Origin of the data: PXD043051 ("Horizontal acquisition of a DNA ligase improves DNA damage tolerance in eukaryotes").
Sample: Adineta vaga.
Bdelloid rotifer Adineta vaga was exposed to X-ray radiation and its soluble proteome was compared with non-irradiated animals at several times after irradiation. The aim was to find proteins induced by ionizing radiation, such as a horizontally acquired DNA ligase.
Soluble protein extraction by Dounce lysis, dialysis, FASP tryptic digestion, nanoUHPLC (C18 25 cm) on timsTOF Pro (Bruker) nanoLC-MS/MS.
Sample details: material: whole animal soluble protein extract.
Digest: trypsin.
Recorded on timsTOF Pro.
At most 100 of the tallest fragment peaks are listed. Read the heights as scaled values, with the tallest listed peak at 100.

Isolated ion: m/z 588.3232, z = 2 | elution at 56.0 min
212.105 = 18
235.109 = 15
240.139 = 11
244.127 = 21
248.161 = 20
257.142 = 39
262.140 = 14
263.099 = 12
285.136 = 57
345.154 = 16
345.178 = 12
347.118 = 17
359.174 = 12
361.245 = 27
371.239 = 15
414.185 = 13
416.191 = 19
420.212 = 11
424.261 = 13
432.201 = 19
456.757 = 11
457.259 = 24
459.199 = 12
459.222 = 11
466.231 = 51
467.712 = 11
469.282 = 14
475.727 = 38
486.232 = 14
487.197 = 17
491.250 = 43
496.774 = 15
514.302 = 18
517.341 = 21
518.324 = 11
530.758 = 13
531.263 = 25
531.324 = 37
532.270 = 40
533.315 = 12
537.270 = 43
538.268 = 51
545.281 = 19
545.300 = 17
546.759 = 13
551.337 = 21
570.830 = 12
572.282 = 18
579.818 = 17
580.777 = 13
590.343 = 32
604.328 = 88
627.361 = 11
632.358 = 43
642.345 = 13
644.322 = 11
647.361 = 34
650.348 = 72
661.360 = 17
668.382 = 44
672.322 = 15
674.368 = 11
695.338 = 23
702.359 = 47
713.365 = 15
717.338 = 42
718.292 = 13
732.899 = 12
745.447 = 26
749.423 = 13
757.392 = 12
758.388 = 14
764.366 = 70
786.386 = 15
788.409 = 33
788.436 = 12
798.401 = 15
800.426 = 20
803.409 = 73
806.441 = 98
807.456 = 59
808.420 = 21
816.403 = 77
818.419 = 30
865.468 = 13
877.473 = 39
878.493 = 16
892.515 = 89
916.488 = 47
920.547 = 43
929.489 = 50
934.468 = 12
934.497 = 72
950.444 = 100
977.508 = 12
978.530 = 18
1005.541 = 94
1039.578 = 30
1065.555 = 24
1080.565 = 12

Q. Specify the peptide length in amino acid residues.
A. 13 residues.

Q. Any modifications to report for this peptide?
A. No, there is none to report.

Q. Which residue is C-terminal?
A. That is lysine (K).

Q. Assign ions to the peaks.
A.
262.14  y2
466.23  y4
537.27  y5
650.35  y6
749.42  y7
806.44  y8
877.47  y9
934.50  y10
1005.54  y11
244.13  y2-18
788.44  y8-18
916.49  y10-18
579.82  prec-17^2

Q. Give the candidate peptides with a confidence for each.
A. GIAGAGVLAGFDK
Certainty: 99%